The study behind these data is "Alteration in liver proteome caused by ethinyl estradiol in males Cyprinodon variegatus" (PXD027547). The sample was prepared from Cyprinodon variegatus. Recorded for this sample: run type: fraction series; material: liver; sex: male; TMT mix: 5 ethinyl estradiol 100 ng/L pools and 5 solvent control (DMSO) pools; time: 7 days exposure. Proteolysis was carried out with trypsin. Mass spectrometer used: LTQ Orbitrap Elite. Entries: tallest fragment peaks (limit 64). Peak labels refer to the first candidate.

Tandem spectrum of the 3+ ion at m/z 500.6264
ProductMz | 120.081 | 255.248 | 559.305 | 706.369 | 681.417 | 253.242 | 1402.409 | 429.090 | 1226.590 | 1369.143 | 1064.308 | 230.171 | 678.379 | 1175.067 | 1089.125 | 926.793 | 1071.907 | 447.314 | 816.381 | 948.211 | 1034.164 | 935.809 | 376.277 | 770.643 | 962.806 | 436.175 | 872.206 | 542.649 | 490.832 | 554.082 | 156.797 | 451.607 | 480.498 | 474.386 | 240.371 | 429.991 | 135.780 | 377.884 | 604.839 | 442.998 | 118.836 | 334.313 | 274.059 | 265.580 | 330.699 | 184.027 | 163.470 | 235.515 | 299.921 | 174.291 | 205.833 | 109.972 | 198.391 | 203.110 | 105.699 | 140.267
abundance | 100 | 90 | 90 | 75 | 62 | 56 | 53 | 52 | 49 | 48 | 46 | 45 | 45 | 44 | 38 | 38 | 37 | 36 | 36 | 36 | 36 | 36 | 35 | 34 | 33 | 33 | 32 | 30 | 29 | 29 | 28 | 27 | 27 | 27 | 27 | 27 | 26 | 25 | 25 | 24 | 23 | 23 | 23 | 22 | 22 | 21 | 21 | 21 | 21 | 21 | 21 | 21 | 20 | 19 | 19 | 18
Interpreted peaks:
120.081 imm. F
230.171 whole tag
376.277 y1
447.314 y2
559.305 b4
678.379 a5
681.417 y4
706.369 b5
Putative peptide: [TMT6plex]-GGTNFISFAK[TMT6plex]
Confidence: 99%
Alternatives: -
Modifications: a TMT 6/10/11-plex tag on the N-terminus and a TMT 6/10/11-plex tag on K10 | Molecular formula: C64[13C]8H112N14[15N]2O18 | Monoisotopic mass: 1498.8550 Da | Precursor error: +1.6 ppm | Bonds covered: 5 of 9 | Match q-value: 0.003 | Protein: Deoxyribonuclease-2-alpha (A0A3Q2EH83) | Neutral mass: 1498.857 Da